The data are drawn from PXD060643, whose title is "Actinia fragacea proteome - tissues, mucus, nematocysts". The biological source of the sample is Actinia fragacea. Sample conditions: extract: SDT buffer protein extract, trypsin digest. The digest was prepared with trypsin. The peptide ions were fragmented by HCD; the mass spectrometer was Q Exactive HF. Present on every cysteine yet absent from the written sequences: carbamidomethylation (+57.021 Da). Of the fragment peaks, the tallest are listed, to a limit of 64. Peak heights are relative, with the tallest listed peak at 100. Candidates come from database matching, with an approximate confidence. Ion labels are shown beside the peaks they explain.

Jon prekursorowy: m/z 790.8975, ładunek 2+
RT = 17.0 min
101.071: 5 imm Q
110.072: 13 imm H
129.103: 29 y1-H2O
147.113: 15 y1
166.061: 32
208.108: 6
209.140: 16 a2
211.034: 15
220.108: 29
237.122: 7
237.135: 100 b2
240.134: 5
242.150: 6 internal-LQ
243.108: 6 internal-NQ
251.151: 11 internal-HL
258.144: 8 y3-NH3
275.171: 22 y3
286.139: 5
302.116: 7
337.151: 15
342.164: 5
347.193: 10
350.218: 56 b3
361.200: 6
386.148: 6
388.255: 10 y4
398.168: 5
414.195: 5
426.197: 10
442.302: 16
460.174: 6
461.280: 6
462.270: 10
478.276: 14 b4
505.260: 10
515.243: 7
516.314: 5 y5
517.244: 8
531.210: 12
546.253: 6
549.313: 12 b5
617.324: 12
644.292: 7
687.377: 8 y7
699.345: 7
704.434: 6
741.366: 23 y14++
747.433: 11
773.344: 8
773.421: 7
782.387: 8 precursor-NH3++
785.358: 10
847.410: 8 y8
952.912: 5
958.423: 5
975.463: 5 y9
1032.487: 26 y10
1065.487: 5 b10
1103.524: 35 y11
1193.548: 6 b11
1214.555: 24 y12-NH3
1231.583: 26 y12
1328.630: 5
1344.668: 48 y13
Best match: VHLQAGQCGNQIGAK, fairly high
Modifications: only the fixed ones | Precursor mass error: -5.3 ppm | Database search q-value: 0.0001 | Termini: one end was not made by the enzyme | Order not fixed by the main ion series: G9-N10, G13-A14